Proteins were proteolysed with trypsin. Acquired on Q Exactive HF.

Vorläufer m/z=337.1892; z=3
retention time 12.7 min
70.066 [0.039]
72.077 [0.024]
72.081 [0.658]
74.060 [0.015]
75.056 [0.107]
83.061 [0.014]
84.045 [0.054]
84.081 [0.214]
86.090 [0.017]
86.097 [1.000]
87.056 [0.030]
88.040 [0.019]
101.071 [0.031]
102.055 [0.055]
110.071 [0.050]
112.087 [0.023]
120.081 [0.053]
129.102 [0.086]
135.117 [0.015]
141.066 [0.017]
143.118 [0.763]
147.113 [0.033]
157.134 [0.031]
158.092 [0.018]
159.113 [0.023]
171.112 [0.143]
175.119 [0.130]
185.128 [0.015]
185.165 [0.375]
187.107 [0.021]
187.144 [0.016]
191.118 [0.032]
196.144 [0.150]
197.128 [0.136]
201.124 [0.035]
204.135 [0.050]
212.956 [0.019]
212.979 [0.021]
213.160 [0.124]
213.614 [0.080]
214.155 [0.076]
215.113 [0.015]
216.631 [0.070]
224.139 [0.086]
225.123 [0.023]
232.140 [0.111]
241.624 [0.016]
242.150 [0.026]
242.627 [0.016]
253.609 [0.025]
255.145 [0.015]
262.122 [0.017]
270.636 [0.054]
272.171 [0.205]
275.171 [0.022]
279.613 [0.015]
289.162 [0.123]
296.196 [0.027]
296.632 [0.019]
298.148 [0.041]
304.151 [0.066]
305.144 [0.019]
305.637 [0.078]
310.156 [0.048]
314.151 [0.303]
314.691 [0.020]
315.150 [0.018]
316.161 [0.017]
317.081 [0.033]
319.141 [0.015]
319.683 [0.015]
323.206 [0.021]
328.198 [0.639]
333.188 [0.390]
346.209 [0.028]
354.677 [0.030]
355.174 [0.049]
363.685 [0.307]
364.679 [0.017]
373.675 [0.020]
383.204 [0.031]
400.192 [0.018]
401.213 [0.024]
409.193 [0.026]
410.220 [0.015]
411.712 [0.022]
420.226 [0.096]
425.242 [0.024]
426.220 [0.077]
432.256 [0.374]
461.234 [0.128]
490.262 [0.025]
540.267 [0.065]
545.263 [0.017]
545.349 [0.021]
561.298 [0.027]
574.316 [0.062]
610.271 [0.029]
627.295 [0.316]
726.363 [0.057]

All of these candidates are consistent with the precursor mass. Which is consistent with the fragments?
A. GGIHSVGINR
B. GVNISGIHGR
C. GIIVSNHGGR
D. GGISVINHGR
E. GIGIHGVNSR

C; GIIVSNHGGR. b and y ion matches: 2 for A, 2 for B, 13 for C, 2 for D and 3 for E.

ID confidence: 99%
Marked peaks: 72.081 immonium V | 86.097 immonium L/I | 87.056 immonium N | 110.071 immonium H | 112.087 immonium R-NH3 | 143.118 a2 | 158.092 y1-NH3 | 159.113 VS-CO internal | 171.112 b2 | 175.119 y1 | 185.165 IV-CO internal | 187.107 VS internal | 213.160 IV internal | 213.614 y4++ | 215.113 y2-NH3 | 232.140 y2 | 262.122 y5-NH3++ | 270.636 y5++ | 289.162 y3 | 305.144 y6-H2O++ | 305.637 y6-NH3++ | 314.151 y6++ | 354.677 y7-H2O++ | 355.174 y7-NH3++ | 363.685 y7++ | 409.193 y4-NH3 | 411.712 y8-NH3++ | 420.226 y8++ | 426.220 y4 | 540.267 y5 | 610.271 y6-NH3 | 627.295 y6 | 726.363 y7